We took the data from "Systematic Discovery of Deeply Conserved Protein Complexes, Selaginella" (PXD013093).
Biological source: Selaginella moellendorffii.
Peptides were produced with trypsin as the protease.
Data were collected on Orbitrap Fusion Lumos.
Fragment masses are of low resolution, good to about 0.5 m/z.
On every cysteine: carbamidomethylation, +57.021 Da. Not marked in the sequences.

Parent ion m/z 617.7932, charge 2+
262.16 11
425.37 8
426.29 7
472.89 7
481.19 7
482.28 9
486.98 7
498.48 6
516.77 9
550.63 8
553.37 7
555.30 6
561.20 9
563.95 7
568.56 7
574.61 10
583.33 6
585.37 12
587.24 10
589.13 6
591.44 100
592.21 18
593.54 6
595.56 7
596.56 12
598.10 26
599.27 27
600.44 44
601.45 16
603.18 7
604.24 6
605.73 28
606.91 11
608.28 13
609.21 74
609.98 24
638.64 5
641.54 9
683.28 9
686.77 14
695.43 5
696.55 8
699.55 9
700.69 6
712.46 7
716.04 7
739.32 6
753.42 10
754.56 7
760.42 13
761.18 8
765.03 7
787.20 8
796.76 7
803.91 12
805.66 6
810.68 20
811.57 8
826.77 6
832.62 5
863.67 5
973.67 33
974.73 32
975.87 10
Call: NFYGASVAYDK
Estimated probability: 0.99
PTMs: none
Elemental formula: C57H79N13O18
Calculated monoisotopic mass: 1233.5666 Da
Mass error: +4.2 ppm
Share of listed intensity explained: 21%
Backbone bonds with an ion: 5 of 10
Precursor neutral mass: 1233.572 Da
Peak annotations:
262.16 11 b2 or y2
425.37 8 none
426.29 7 none
472.89 7 none
481.19 7 none
482.28 9 b4
486.98 7 none
498.48 6 none
516.77 9 none
550.63 8 none
553.37 7 b5
555.30 6 none
561.20 9 y10++
563.95 7 none
568.56 7 none
574.61 10 none
583.33 6 none
585.37 12 none
587.24 10 none
589.13 6 none
591.44 100 none
592.21 18 none
593.54 6 none
595.56 7 y5
596.56 12 none
598.10 26 none
599.27 27 none
600.44 44 none
601.45 16 none
603.18 7 none
604.24 6 none
605.73 28 none
606.91 11 none
608.28 13 none
609.21 74 precursor-H2O++
609.98 24 none
638.64 5 none
641.54 9 none
683.28 9 none
686.77 14 none
695.43 5 none
696.55 8 none
699.55 9 none
700.69 6 none
712.46 7 none
716.04 7 none
739.32 6 none
753.42 10 y7
754.56 7 none
760.42 13 none
761.18 8 none
765.03 7 none
787.20 8 none
796.76 7 none
803.91 12 none
805.66 6 none
810.68 20 y8 or b8
811.57 8 none
826.77 6 none
832.62 5 none
863.67 5 none
973.67 33 y9
974.73 32 none
975.87 10 none